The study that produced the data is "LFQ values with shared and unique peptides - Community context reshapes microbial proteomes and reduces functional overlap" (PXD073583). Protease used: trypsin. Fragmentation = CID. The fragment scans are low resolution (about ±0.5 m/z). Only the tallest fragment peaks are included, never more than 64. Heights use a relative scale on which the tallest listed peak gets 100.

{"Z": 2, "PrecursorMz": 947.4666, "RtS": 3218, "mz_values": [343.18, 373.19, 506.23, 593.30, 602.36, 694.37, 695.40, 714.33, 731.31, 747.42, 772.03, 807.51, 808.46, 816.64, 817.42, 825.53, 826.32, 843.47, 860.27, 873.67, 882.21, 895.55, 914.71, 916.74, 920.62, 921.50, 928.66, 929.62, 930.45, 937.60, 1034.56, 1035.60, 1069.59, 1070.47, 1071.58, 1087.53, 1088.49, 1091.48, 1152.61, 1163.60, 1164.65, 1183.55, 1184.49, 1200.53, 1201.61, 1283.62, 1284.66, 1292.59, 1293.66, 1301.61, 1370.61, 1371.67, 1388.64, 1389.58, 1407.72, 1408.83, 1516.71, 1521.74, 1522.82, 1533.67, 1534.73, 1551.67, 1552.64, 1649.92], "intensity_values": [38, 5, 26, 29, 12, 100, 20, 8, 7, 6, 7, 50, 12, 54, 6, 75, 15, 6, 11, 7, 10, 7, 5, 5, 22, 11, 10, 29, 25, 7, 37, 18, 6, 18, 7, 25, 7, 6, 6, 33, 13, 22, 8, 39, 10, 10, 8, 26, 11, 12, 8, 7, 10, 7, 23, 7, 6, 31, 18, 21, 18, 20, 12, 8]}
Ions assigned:
- y3+, 343.18
- y4+, 506.23
- y5+, 593.30
- y6+, 694.37
- y7+, 807.51
- y8+, 920.62
- y9+, 1034.56
- y10+, 1163.60
- y11+, 1292.59
- y12+, 1407.72
- y13+, 1521.74
- y14+, 1649.92
- y14++, 825.53
- y15++, 882.21
- b3+, 373.19
- b5+, 602.36
- b6+, 731.31
- b7+, 860.27
- b9+, 1087.53
- b10+, 1200.53
- b11+, 1301.61
- b12+, 1388.64
- b13+, 1551.67
- b6-NH3+, 714.33
- b7-NH3+, 843.47
- b9-NH3+, 1070.47
- b10-NH3+, 1183.55
- b11-H2O+, 1283.62
- b12-H2O+, 1370.61
- b13-H2O+, 1533.67
- y6+ iso1, 695.40
- y7+ iso1, 808.46
- y8+ iso1, 921.50
- y9+ iso1, 1035.60
- b9-NH3+ iso1, 1071.58
- b9+ iso1, 1088.49
- y10+ iso1, 1164.65
- b10-NH3+ iso1, 1184.49
- b10+ iso1, 1201.61
- y11+ iso1, 1293.66
- y12+ iso1, 1408.83
- y13+ iso1, 1522.82
- b13-H2O+ iso1, 1534.73
- b13+ iso1, 1552.64
ID: MIQNDEENLITSYPVK (99%)
Modified residues: none
Elemental formula: C82H132N20O29S
Theoretical neutral mass: 1892.9190 Da
Explained intensity: 80%
Bond coverage: 13 of 15
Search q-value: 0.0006
From protein: GH3 auxin-responsive promoter (SAMN02745229_00128, A0A1M5PXN7)
Location: 88-103
Species: Butyrivibrio fibrisolvens